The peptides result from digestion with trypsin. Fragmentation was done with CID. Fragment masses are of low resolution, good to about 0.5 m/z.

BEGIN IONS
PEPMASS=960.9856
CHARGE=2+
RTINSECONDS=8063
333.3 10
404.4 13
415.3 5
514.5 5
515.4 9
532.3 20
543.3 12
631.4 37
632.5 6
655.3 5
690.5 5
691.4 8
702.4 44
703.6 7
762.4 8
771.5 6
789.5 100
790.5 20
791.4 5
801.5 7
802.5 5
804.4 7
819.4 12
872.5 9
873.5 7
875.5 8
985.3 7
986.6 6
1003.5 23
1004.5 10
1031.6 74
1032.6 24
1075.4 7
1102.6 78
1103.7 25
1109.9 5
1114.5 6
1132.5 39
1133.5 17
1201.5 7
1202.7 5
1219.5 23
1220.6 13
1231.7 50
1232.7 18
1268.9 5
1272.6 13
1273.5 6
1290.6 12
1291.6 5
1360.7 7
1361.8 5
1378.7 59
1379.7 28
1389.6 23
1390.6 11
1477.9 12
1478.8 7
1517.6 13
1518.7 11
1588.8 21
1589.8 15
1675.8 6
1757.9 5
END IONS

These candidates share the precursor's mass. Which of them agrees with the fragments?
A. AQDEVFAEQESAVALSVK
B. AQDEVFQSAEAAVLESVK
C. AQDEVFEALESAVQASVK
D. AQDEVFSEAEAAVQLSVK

Option C: AQDEVFEALESAVQASVK.

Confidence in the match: 99%
Labelled peaks: y8 = 789.5; y11 = 1102.6; y10 = 1031.6; y13 = 1378.7; y12 = 1231.7; y7 = 702.4; b10 = 1132.5; y6 = 631.4; y13 iso1 = 1379.7; y11 iso1 = 1103.7; y10 iso1 = 1032.6; b11 = 1219.5; b9 = 1003.5; b13 = 1389.6; b15 = 1588.8; y8 iso1 = 790.5; y5 = 532.3; y12 iso1 = 1232.7; b10 iso1 = 1133.5; y4 = 404.4; b11 iso1 = 1220.6; b12-H2O = 1272.6; b14 = 1517.6; y14 = 1477.9; b7 = 819.4; b12 = 1290.6; b5 = 543.3; b13 iso1 = 1390.6; b14 iso1 = 1518.7; b9 iso1 = 1004.5; y3 = 333.3; b8-H2O = 872.5; y5-NH3 or a5 = 515.4; y15²⁺ = 804.4; b7-H2O = 801.5; y13-H2O = 1360.7; y7 iso1 = 703.6; y14 iso1 = 1478.8; b11-H2O = 1201.5; b9-NH3 = 986.6; b10-H2O = 1114.5; b16 = 1675.8; y6 iso1 = 632.5; y8-H2O = 771.5; b17-NH3 = 1757.9; b12 iso1 = 1291.6